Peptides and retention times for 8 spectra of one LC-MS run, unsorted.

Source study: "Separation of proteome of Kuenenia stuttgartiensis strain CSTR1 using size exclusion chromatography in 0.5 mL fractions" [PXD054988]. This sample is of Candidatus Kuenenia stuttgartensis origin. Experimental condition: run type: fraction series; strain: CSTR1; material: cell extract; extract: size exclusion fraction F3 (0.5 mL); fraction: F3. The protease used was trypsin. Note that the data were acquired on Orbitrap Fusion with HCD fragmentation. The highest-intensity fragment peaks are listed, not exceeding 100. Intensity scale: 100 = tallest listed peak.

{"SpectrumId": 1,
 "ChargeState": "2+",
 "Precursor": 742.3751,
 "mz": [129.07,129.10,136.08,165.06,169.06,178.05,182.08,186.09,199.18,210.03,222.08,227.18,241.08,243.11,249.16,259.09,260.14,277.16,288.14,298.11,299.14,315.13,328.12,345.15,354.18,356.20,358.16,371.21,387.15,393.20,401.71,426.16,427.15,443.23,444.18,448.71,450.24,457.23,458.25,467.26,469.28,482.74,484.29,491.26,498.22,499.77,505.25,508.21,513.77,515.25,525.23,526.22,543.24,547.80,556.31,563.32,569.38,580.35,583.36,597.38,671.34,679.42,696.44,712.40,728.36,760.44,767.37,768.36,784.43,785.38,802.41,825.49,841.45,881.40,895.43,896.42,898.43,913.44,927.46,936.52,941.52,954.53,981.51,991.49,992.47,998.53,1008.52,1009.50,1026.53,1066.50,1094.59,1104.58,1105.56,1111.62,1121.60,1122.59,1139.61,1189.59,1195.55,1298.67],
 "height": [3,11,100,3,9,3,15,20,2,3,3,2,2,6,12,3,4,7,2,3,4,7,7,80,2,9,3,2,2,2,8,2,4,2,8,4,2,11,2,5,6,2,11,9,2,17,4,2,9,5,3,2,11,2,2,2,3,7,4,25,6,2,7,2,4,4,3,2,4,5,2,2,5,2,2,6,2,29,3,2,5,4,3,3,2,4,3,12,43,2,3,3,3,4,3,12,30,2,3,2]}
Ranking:
#1 GQEEVKNQLIYY (95%)
Fragment matches:
y1: 182.08
y2: 345.15
y7: 941.52
y10: 1298.67
b2: 186.09
b3: 315.13
b4: 444.18
b5: 543.24
b6: 671.34
b7: 785.38
b7^2: 393.20
b8: 913.44
b8^2: 457.23
b9: 1026.53
b9^2: 513.77
b10: 1139.61
b2-NH3: 169.06
b3-NH3: 298.11
b4-H2O: 426.16
b4-NH3: 427.15
b5-H2O: 525.23
b5-NH3: 526.22
b7-H2O: 767.37
b7-NH3: 768.36
b8-H2O: 895.43
b8-NH3: 896.42
b8-NH3^2: 448.71
b9-H2O: 1008.52
b9-NH3: 1009.50
b9-NH3^2: 505.25
b10-H2O: 1121.60
b10-NH3: 1122.59
a5: 515.25
a9: 998.53
a10: 1111.62
LI-CO internal: 199.18
LI internal: 227.18
EE-H2O internal: 241.08
NQ internal: 243.11
IY-CO internal: 249.16
EE internal: 259.09
IY internal: 277.16
NQL internal: 356.20
EEV internal: 358.16
KNQ internal: 371.21
QEE internal: 387.15
NQLI internal: 469.28
KNQL internal: 484.29
immonium Y: 136.08
Elution time: 23.5 minutes

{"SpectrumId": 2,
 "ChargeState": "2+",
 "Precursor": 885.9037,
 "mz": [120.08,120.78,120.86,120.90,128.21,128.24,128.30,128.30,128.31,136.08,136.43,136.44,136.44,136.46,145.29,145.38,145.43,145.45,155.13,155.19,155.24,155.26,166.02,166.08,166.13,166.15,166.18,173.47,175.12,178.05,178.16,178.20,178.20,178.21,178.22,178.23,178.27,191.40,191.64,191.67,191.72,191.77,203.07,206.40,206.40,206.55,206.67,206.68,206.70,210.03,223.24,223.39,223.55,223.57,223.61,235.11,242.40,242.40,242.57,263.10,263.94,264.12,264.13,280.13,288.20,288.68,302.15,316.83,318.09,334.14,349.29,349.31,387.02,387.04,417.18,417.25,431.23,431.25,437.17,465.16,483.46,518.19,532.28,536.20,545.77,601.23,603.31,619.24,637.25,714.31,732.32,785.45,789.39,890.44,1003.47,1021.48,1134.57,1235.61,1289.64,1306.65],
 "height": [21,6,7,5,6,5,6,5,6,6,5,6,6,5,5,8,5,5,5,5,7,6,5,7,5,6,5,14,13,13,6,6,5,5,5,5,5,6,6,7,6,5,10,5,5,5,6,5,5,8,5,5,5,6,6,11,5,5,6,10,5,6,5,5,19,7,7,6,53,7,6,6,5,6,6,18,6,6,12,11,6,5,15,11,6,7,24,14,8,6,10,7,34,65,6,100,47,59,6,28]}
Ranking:
#1 SDDFATLMTWADEIR (99%)
Fragment matches:
y1: 175.12
y2: 288.20
y3: 417.25
y4: 532.28
y5: 603.31
y6: 789.39
y7: 890.44
y8: 1021.48
y9: 1134.57
y10: 1235.61
y11: 1306.65
b2: 203.07
b3: 318.09
b4: 465.16
b5: 536.20
b6: 637.25
y8-H2O: 1003.47
b5-H2O: 518.19
b6-H2O: 619.24
b7-H2O: 732.32
a4: 437.17
DF-CO internal: 235.11
DF internal: 263.10
DFA internal: 334.14
immonium F: 120.08
Elution time: 36.3 minutes

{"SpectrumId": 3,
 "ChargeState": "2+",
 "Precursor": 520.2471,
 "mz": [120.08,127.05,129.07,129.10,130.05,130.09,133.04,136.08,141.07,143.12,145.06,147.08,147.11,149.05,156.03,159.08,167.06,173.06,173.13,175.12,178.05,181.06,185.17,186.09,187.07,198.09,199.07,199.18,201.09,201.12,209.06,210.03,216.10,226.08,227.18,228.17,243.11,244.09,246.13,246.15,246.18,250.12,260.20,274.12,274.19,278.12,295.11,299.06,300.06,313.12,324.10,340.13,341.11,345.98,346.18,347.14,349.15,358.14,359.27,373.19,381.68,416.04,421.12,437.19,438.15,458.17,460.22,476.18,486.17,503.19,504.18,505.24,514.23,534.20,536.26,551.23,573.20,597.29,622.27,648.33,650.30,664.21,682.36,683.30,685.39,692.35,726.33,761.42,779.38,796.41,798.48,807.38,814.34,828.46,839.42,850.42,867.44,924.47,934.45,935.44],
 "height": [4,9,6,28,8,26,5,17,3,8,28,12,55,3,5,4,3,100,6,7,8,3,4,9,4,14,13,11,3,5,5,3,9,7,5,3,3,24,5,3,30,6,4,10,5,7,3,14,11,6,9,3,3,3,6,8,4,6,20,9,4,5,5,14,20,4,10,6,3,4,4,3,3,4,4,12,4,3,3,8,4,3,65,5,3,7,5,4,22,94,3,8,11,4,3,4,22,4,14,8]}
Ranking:
#1 DGANYC[Carbamidomethyl]LVK (99%)
Fragment matches:
y1: 147.11
y2: 246.18
y3: 359.27
y5: 682.36
y6: 796.41
y7: 867.44
y8: 924.47
b2: 173.06
b3: 244.09
b4: 358.14
y1-H2O: 129.10
y1-NH3: 130.09
y2-H2O: 228.17
y6-NH3: 779.38
y7-NH3: 850.42
b3-H2O: 226.08
b4-H2O: 340.13
b4-NH3: 341.11
b5-H2O: 503.19
b5-NH3: 504.18
b6-NH3: 664.21
a2: 145.06
a3: 216.10
GA internal: 129.07
AN internal: 186.09
GAN internal: 243.11
C[Carbamidomethyl]L-CO internal: 246.13
NY-CO internal: 250.12
C[Carbamidomethyl]L internal: 274.12
NY internal: 278.12
YC[Carbamidomethyl] internal: 324.10
ANY internal: 349.15
C[Carbamidomethyl]LV internal: 373.19
YC[Carbamidomethyl]L internal: 437.19
NYC[Carbamidomethyl] internal: 438.15
YC[Carbamidomethyl]LV internal: 536.26
NYC[Carbamidomethyl]L internal: 551.23
immonium C(cam): 133.04
immonium Y: 136.08
Elution time: 19.1 minutes

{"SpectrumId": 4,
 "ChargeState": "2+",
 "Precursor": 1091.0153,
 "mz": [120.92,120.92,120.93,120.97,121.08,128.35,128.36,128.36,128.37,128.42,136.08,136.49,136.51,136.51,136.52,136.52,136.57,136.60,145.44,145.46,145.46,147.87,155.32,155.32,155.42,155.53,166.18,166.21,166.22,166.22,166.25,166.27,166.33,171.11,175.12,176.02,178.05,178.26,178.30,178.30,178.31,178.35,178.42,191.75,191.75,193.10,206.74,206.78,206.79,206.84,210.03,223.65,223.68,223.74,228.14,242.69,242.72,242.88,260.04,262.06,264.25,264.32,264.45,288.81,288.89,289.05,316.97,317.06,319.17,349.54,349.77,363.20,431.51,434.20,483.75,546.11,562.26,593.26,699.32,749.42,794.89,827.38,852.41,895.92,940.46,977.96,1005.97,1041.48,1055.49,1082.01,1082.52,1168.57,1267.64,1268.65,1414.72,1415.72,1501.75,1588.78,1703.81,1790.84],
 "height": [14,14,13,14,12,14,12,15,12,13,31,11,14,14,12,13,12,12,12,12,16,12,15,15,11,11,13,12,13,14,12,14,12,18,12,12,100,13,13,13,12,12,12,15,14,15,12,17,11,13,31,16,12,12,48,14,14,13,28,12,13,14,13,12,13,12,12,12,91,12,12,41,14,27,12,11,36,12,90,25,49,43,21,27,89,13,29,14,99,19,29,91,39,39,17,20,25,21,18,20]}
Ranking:
#1 VAGYSN[Deamidated]SSFVIDLQHQDGSR (99%)
Fragment matches:
y1: 175.12
y3: 319.17
y4: 434.20
y5: 562.26
y6: 699.32
y7: 827.38
y8: 940.46
y9: 1055.49
y10: 1168.57
y11: 1267.64
y12: 1414.72
y13: 1501.75
y14: 1588.78
y14^2: 794.89
y15: 1703.81
y15^2: 852.41
y16: 1790.84
y16^2: 895.92
y18^2: 1005.97
y19^2: 1041.48
b2: 171.11
b3: 228.14
b6: 593.26
precursor-H2O^2: 1082.01
precursor-NH3^2: 1082.52
immonium Y: 136.08
y11+i: 1268.65
y12+i: 1415.72
Elution time: 25.6 minutes

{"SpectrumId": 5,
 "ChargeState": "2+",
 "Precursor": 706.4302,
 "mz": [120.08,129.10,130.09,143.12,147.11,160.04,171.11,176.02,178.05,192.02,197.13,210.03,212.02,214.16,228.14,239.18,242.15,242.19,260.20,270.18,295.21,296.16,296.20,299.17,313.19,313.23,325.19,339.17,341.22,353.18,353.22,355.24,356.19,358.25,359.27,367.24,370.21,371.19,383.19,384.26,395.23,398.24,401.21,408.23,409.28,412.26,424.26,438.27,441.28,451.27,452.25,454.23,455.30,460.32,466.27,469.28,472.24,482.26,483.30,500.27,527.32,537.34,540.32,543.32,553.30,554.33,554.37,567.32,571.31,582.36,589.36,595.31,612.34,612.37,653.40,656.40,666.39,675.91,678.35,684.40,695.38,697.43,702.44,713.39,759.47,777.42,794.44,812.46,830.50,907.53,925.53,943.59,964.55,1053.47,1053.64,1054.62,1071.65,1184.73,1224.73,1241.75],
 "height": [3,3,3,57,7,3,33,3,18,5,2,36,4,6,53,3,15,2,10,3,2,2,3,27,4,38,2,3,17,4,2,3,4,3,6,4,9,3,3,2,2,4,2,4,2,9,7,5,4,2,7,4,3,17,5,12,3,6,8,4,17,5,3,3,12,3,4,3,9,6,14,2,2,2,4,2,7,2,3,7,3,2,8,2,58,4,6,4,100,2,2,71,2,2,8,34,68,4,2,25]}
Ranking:
#1 AVGIQIAGLETVIK (99%)
Fragment matches:
y1: 147.11
y2: 260.20
y3: 359.27
y4: 460.32
y5: 589.36
y6: 702.44
y7: 759.47
y8: 830.50
y9: 943.59
y10: 1071.65
y11: 1184.73
y12: 1241.75
b2: 171.11
b3: 228.14
b4: 341.22
b5: 469.28
b6: 582.36
b7: 653.40
y1-H2O: 129.10
y1-NH3: 130.09
y2-H2O: 242.19
y10-H2O: 1053.64
y10-NH3: 1054.62
y10-H2O^2: 527.32
y12-NH3: 1224.73
y12-H2O^2: 612.37
b5-H2O: 451.27
b5-NH3: 452.25
a2: 143.12
a4: 313.23
a5: 441.28
a6: 554.37
precursor-H2O^2: 697.43
IQ-CO internal: 214.16
IQ internal: 242.15
VGI internal: 270.18
GIQ internal: 299.17
QIA internal: 313.19
IQI internal: 355.24
QIAG internal: 370.21
AGLE internal: 371.19
VGIQ internal: 398.24
GLET internal: 401.21
GIQI internal: 412.26
Elution time: 29.8 minutes

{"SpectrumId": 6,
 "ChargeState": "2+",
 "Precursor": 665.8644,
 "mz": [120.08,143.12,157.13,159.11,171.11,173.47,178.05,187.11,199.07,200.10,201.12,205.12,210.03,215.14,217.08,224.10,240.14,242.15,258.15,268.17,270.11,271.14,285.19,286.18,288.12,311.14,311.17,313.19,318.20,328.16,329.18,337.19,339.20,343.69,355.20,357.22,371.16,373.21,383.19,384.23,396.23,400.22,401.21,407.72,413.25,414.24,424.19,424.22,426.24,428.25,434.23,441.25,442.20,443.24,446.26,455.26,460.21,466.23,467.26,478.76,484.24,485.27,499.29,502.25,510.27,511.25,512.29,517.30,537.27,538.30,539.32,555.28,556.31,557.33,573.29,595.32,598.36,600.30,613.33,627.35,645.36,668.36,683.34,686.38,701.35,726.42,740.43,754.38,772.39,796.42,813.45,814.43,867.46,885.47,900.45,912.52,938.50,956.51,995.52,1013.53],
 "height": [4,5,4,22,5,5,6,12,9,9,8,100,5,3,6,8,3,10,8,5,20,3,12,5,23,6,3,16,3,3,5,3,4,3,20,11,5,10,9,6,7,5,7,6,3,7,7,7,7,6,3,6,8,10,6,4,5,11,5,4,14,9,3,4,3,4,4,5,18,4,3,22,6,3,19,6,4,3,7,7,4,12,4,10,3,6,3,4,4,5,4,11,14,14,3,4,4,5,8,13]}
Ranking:
#1 ESAITALQAAGLSV (99%)
Fragment matches:
y2: 205.12
y3: 318.20
y5: 446.26
y6: 517.30
y7: 645.36
b2: 217.08
b3: 288.12
b4: 401.21
b5: 502.25
b6: 573.29
b7: 686.38
b8: 814.43
b9: 885.47
b10: 956.51
b11: 1013.53
y2-H2O: 187.11
y4-H2O: 357.22
y5-H2O: 428.25
y6-H2O: 499.29
y7-H2O: 627.35
y8-H2O: 740.43
y10-H2O: 912.52
b2-H2O: 199.07
b3-H2O: 270.11
b4-H2O: 383.19
b5-H2O: 484.24
b6-H2O: 555.28
b7-H2O: 668.36
b8-H2O: 796.42
b9-H2O: 867.46
b10-H2O: 938.50
b11-H2O: 995.52
a4: 373.21
GL-CO internal: 143.12
GL internal: 171.11
QA internal: 200.10
LS internal: 201.12
IT internal: 215.14
GLS-H2O internal: 240.14
LQ internal: 242.15
GLS internal: 258.15
AIT-H2O internal: 268.17
QAA internal: 271.14
AIT internal: 286.18
ALQ internal: 313.19
QAAG internal: 328.16
AGLS internal: 329.18
ALQA internal: 384.23
TALQ internal: 414.24
Elution time: 33.6 minutes

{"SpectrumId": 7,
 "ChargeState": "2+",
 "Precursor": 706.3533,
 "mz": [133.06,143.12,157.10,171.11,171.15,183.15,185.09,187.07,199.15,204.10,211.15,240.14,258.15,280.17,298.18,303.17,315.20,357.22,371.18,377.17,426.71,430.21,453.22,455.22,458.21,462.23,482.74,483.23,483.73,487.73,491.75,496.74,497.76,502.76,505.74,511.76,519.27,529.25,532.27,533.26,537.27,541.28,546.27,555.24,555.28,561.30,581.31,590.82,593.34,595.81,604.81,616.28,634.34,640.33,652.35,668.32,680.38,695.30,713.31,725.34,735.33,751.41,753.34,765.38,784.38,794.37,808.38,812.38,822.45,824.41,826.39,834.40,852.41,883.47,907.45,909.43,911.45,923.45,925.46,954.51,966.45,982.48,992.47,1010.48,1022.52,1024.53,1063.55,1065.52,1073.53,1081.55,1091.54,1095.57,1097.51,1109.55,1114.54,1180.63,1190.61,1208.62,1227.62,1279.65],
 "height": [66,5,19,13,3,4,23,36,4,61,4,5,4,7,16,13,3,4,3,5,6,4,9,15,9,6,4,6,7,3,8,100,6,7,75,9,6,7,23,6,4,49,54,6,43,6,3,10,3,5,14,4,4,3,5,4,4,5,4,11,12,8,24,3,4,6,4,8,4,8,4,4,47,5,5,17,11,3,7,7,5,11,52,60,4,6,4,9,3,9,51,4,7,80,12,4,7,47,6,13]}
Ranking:
#1 SPLC[Carbamidomethyl]ASHVGTVVAN (99%)
Fragment matches:
y1: 133.06
y2: 204.10
y3: 303.17
y9: 883.47
y10: 954.51
y11: 1114.54
y12: 1227.62
b2: 185.09
b3: 298.18
b4: 458.21
b5: 529.25
b6: 616.28
b7: 753.34
b7^2: 377.17
b8: 852.41
b8^2: 426.71
b9: 909.43
b9^2: 455.22
b10: 1010.48
b10^2: 505.74
b11: 1109.55
b11^2: 555.28
b12: 1208.62
b12^2: 604.81
b13: 1279.65
b13^2: 640.33
y2-NH3: 187.07
y11-NH3: 1097.51
b3-H2O: 280.17
b7-H2O: 735.33
b8-H2O: 834.40
b10-H2O: 992.47
b10-H2O^2: 496.74
b11-H2O: 1091.54
b11-H2O^2: 546.27
b12-H2O: 1190.61
b12-H2O^2: 595.81
a2: 157.10
a4: 430.21
a7: 725.34
a8: 824.41
a10: 982.48
a11: 1081.55
a12: 1180.63
VA-CO internal: 143.12
VA internal: 171.11
VV-CO internal: 171.15
PL-CO internal: 183.15
VV internal: 199.15
PL internal: 211.15
VGT-H2O internal: 240.14
VGT internal: 258.15
VGTV internal: 357.22
PLC[Carbamidomethyl] internal: 371.18
Elution time: 19.8 minutes

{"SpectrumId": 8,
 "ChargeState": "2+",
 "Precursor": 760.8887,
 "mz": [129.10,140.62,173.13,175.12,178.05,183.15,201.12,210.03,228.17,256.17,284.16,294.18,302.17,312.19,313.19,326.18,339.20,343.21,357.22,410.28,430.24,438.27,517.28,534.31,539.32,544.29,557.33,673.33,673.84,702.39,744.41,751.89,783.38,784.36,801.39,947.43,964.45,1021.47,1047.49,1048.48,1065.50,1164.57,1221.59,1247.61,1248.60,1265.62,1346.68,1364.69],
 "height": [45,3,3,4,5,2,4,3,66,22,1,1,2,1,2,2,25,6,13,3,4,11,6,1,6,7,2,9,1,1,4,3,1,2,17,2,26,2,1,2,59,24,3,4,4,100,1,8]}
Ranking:
#1 GVVTVTYQENSPAR (99%)
Fragment matches:
y1: 175.12
y3: 343.21
y4: 430.24
y5: 544.29
y6: 673.33
y7: 801.39
y8: 964.45
y9: 1065.50
y10: 1164.57
y11: 1265.62
y12: 1364.69
b3: 256.17
b4: 357.22
b6: 557.33
b13: 1346.68
y3-NH3: 326.18
y7-H2O: 783.38
y7-NH3: 784.36
y8-NH3: 947.43
y9-H2O: 1047.49
y9-NH3: 1048.48
y11-H2O: 1247.61
y11-NH3: 1248.60
y12-H2O^2: 673.84
b4-H2O: 339.20
b5-H2O: 438.27
b6-H2O: 539.32
b7-H2O: 702.39
a2: 129.10
a3: 228.17
precursor-H2O^2: 751.89
VT-CO internal: 173.13
VT internal: 201.12
TVT-H2O internal: 284.16
TVT internal: 302.17
Elution time: 18.2 minutes